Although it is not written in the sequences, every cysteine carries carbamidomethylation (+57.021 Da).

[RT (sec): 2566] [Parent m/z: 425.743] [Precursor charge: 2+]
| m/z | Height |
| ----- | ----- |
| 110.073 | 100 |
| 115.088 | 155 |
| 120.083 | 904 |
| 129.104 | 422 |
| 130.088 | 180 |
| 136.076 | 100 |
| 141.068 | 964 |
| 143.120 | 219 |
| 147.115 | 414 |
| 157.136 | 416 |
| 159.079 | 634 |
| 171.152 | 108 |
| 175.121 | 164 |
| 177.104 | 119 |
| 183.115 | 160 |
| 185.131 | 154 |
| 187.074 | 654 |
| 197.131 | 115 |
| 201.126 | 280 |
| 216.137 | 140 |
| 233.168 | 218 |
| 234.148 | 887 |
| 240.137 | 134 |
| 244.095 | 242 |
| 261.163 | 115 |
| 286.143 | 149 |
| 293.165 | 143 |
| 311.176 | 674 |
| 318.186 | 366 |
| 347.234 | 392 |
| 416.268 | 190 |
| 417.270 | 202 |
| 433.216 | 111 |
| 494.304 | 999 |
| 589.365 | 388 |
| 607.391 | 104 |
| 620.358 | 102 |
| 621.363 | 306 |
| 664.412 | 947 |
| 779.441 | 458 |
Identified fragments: y1 +K 147.115, y2 +S 234.148, y3 +L 347.234, y4 +F 494.304, y5 +I 607.391, y6 +G 664.412, y7 +D 779.441, b2 +AD 187.074, b3 +G 244.095, y1-H2O 129.104, y1-NH3 130.088, y2-H2O 216.137, a2 159.079, int. LS-H2O 183.115, int. LS 201.126, int. IF-CO 233.168, int. IF 261.163, int. GIF 318.186, immonium F 120.083
Best match: ADGIFLSK 0.99
Formula: C39H63N9O12 | Calculated mass: 849.4596 Da | Matched intensity: 63% | Backbone bonds with an ion: 7 of 7 | Species: Brochothrix thermosphacta | Precursor neutral mass: 849.471 Da | Stretches of unproven order: none
Likely interfering peptide: EVGFGLAR/2 at m/z 424.74, with y1 175.121, b3 286.143, y4 416.268, b4 433.216, y6 620.358

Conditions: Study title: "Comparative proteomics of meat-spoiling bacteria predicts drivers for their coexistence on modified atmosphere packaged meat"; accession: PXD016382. Recorded for this sample: material: bacterial cells; medium: meat simulation medium; time: exponential growth phase. The peptides come from proteins digested with trypsin. Acquisition: HCD on Q Exactive HF-X.